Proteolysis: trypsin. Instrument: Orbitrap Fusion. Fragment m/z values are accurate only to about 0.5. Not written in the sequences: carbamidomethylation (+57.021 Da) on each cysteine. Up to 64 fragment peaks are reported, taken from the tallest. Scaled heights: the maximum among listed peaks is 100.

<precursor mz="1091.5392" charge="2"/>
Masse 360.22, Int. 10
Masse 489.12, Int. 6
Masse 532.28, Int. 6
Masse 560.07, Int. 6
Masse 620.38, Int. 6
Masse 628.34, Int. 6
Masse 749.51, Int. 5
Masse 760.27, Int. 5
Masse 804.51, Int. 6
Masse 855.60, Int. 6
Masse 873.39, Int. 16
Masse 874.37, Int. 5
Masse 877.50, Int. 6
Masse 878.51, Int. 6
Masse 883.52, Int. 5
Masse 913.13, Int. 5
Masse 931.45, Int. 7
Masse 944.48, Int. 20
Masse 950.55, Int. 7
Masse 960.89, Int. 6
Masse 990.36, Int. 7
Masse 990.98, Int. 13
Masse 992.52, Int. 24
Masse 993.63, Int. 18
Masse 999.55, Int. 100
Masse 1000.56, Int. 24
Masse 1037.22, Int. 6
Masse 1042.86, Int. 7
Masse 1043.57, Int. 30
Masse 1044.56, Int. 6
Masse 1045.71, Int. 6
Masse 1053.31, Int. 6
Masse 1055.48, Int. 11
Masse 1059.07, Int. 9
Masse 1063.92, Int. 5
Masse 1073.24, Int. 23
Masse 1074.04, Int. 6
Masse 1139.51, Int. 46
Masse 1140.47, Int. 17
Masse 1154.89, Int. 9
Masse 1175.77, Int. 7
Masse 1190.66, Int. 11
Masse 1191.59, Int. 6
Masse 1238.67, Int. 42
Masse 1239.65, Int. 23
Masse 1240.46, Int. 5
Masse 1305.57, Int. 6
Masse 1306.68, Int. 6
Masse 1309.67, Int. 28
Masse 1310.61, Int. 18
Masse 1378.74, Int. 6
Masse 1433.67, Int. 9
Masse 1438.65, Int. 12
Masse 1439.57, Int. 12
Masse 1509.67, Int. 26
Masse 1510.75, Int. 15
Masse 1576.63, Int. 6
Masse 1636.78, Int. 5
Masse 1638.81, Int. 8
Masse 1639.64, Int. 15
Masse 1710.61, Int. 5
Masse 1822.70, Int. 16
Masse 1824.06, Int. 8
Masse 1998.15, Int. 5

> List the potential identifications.
LAPDFEAEAVFDQEFINVK
Estimated confidence: very high, 99%
Alternatives: none found

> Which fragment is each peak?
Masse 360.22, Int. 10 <y3>
Masse 489.12, Int. 6 <?>
Masse 532.28, Int. 6 <?>
Masse 560.07, Int. 6 <?>
Masse 620.38, Int. 6 <y5>
Masse 628.34, Int. 6 <?>
Masse 749.51, Int. 5 <y6>
Masse 760.27, Int. 5 <?>
Masse 804.51, Int. 6 <?>
Masse 855.60, Int. 6 <?>
Masse 873.39, Int. 16 <b8>
Masse 874.37, Int. 5 <b8 isotope>
Masse 877.50, Int. 6 <y7>
Masse 878.51, Int. 6 <?>
Masse 883.52, Int. 5 <?>
Masse 913.13, Int. 5 <?>
Masse 931.45, Int. 7 <?>
Masse 944.48, Int. 20 <b9>
Masse 950.55, Int. 7 <?>
Masse 960.89, Int. 6 <?>
Masse 990.36, Int. 7 <?>
Masse 990.98, Int. 13 <?>
Masse 992.52, Int. 24 <y8>
Masse 993.63, Int. 18 <y8 isotope>
Masse 999.55, Int. 100 <y17^2+>
Masse 1000.56, Int. 24 <?>
Masse 1037.22, Int. 6 <?>
Masse 1042.86, Int. 7 <?>
Masse 1043.57, Int. 30 <b10>
Masse 1044.56, Int. 6 <b10 isotope>
Masse 1045.71, Int. 6 <?>
Masse 1053.31, Int. 6 <?>
Masse 1055.48, Int. 11 <?>
Masse 1059.07, Int. 9 <?>
Masse 1063.92, Int. 5 <?>
Masse 1073.24, Int. 23 <?>
Masse 1074.04, Int. 6 <?>
Masse 1139.51, Int. 46 <y9>
Masse 1140.47, Int. 17 <y9 isotope>
Masse 1154.89, Int. 9 <?>
Masse 1175.77, Int. 7 <?>
Masse 1190.66, Int. 11 <b11>
Masse 1191.59, Int. 6 <b11 isotope>
Masse 1238.67, Int. 42 <y10>
Masse 1239.65, Int. 23 <y10 isotope>
Masse 1240.46, Int. 5 <?>
Masse 1305.57, Int. 6 <b12>
Masse 1306.68, Int. 6 <?>
Masse 1309.67, Int. 28 <y11>
Masse 1310.61, Int. 18 <y11 isotope>
Masse 1378.74, Int. 6 <?>
Masse 1433.67, Int. 9 <b13>
Masse 1438.65, Int. 12 <y12>
Masse 1439.57, Int. 12 <y12 isotope>
Masse 1509.67, Int. 26 <y13>
Masse 1510.75, Int. 15 <y13 isotope>
Masse 1576.63, Int. 6 <?>
Masse 1636.78, Int. 5 <?>
Masse 1638.81, Int. 8 <y14>
Masse 1639.64, Int. 15 <?>
Masse 1710.61, Int. 5 <?>
Masse 1822.70, Int. 16 <b16>
Masse 1824.06, Int. 8 <?>
Masse 1998.15, Int. 5 <?>

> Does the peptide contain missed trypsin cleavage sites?
The peptide contains none.

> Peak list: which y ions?
y3, y5, y6, y7, y8, y9, y10, y11, y12, y13, y14 and y17.

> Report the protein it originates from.
thioredoxin-dependent peroxiredoxin (KP509_26G053500, A0A8T2RKZ8), residues 85 to 103.